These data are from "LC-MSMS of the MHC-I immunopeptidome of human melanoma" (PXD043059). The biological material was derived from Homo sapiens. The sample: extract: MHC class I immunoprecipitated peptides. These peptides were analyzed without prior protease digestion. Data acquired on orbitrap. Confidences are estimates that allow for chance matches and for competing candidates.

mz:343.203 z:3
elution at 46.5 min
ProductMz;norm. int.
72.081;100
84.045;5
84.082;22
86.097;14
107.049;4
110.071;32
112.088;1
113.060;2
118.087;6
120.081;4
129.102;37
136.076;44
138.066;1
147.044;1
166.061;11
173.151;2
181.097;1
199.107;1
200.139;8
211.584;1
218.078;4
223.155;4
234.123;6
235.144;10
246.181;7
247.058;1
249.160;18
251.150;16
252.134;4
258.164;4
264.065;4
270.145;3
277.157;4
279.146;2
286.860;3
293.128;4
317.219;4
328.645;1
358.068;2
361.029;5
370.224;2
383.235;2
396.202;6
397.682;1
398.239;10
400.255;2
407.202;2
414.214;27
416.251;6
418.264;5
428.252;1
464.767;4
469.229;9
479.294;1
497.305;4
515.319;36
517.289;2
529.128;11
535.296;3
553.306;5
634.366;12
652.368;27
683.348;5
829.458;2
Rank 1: VYIHPTAKV, fairly high, 85%; alternatively LHYVPATKV, very low, 15%
PTMs: none
Matched intensity: 69%
Backbone bonds with an ion: 7 of 8
Neutral mass: 1026.587 Da
What each peak is for the first candidate: 72.081 imm(V) | 136.076 imm(Y) | 515.319 y_5 | 110.071 imm(H) | 414.214 internal-YIH | 84.082 imm(K-17) | 249.160 y_5-18(2+) | 251.150 internal-IH | 86.097 imm(L/I) | 634.366 y_6-18 | 235.144 a_2 | 398.239 internal-PTAK | 200.139 internal-AK | 246.181 y_2 | 118.087 y_1 | 418.264 y_4 | 317.219 y_3 | 464.767 y_8(2+) | 252.134 internal-PTA-18 | 223.155 internal-IH-28 | 497.305 y_5-18 | 277.157 internal-YI | 258.164 y_5(2+) | 270.145 internal-PTA | 407.202 internal-HPTA | 400.255 y_4-18 | 383.235 y_7(2+) | 199.107 internal-PT | 181.097 internal-PT-18